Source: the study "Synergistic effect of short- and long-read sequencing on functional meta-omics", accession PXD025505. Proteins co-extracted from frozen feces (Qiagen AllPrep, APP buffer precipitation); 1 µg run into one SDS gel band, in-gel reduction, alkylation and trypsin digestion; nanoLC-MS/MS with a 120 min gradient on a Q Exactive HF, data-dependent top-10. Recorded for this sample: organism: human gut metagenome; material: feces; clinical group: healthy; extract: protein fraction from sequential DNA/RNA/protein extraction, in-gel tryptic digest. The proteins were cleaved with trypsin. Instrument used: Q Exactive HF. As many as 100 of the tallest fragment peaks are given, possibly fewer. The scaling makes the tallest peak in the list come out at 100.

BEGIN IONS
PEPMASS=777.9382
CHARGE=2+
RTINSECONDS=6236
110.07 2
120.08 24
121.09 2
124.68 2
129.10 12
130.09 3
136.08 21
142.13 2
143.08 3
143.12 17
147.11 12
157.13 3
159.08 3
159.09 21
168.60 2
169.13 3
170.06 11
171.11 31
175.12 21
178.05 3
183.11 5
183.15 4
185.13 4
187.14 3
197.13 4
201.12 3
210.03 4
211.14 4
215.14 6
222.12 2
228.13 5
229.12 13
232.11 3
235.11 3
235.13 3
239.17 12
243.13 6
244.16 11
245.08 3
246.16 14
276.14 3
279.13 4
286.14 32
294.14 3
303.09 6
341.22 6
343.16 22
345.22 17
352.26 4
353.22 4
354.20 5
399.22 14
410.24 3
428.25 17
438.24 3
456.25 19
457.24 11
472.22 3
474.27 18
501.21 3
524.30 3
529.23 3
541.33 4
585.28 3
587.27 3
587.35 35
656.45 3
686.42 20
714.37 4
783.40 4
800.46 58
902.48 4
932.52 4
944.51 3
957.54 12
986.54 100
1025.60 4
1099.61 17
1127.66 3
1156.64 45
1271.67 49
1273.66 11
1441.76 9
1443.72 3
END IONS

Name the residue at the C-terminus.
R = arginine.

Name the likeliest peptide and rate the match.
IGIDGLWNVLEVAR, probability 99%

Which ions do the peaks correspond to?
143.12 (a2), 159.09 (Imm-W), 171.11 (b2), 175.12 (y1), 201.12 (internal ID-CO), 215.14 (internal LE-CO), 229.12 (internal ID), 243.13 (internal LE), 246.16 (y2), 286.14 (internal GID), 343.16 (internal GIDG), 345.22 (y3), 399.22 (b4), 428.25 (a5), 438.24 (b5-H2O), 456.25 (b5), 457.24 (y4-NH3), 474.27 (y4), 587.35 (y5), 686.42 (y6), 800.46 (y7), 986.54 (y8), 1156.64 (y10), 1271.67 (y11)

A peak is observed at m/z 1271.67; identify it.
The annotation at m/z 1271.67 is y11, which stands for the last 11 residues (DGLWNVLEVAR), charge 1+.

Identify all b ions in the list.
b2, b4 and b5.

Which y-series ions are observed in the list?
y1, y2, y3, y4, y5, y6, y7, y8, y10 and y11.

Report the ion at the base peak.
m/z 986.54 is assigned as y8, that is, the last 8 residues (WNVLEVAR), charge 1+.